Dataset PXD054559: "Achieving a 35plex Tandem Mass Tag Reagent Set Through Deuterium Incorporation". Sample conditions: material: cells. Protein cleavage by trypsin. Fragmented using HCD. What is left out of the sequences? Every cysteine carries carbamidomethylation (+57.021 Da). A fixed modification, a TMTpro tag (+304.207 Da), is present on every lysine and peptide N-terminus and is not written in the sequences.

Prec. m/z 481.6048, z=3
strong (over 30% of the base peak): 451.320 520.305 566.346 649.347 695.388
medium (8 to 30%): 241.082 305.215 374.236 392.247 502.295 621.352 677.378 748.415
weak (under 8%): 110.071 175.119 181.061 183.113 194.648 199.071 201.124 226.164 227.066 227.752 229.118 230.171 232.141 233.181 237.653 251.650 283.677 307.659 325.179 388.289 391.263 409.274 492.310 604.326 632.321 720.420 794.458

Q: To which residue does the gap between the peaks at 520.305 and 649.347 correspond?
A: The match is glutamate (E): gap 129.042, residue mass 129.043.

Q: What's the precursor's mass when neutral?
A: Taking the proton mass 1.00728 off the m/z and then multiplying by 3 gives 1441.793 Da.

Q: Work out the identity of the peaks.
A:
451.320: y1
226.164: y1++
566.346: y2
283.677: y2++
695.388: y3
794.458: y4
392.247: b1
520.305: b2
649.347: b3
748.415: b4
677.378: y3-H2O
502.295: b2-H2O
632.321: b3-NH3
492.310: a2
621.352: a3
720.420: a4
201.124: int EV-CO
229.118: int EV
305.215: tag ion

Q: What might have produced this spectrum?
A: SQEVEDK
Estimated confidence: secure, 99%

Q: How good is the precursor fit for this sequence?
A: The calculated m/z is 481.6043, so the error is +1.1 ppm.

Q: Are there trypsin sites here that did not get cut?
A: No.